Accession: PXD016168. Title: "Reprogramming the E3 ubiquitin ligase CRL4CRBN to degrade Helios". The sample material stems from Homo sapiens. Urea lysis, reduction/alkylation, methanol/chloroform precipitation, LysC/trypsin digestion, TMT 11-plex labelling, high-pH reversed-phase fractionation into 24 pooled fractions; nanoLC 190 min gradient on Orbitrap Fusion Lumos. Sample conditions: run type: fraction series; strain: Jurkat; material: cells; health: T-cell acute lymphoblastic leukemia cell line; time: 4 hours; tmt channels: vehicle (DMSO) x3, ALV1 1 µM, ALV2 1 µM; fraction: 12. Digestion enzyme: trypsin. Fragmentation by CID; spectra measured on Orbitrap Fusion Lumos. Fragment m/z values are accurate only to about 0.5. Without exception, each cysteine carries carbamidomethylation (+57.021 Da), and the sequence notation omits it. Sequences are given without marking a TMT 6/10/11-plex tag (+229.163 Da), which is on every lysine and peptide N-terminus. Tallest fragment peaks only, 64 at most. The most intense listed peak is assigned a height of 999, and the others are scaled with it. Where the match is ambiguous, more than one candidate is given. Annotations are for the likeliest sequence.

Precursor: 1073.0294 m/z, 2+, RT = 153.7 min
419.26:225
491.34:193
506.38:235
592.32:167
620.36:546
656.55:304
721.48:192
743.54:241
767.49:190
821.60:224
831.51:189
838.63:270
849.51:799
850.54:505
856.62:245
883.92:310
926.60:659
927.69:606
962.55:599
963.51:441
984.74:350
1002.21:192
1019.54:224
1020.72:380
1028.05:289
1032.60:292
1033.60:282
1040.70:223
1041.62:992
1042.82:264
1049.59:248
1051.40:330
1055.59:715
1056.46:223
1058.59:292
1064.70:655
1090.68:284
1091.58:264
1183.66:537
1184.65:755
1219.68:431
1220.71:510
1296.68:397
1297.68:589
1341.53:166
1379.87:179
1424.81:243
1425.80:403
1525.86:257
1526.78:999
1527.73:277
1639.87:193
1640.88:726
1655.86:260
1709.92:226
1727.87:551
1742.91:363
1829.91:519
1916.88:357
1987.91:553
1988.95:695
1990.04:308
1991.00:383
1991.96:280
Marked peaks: y3 +PFR = 419.26, y4 +S = 506.38, y7 +CFL = 926.60, y8 +E = 1055.59, y9 +Q = 1183.66, y10 +I = 1296.68, y11 +Q = 1424.81, y12 +T = 1525.86, b3 +SSS = 491.34, b4 +E = 620.36, b5 +T = 721.48, b6 +Q = 849.51, b7 +I = 962.55, b8 +Q = 1090.68, b9 +E = 1219.68, b11 +CF = 1526.78, b12 +L = 1639.87, b6-H2O = 831.51, b13-NH3 = 1709.92, a6 = 821.60, y9++ or a4 = 592.32, b6 iso1 = 850.54, b7 iso1 = 963.51, y8 iso1 = 1056.46, b11 iso1 = 1527.73
Candidate peptides:
* SSSETQIQECFLSPFR (almost certain)
PTMs: only the fixed ones; Elemental formula: C90[13C]4H146N23[15N]O31S; Calculated mass: 2144.0411 Da; Share of listed intensity explained: 39%; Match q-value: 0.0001; Source protein: DNA repair and recombination protein RAD54-like (RAD54L, Q92698); Location: 37-52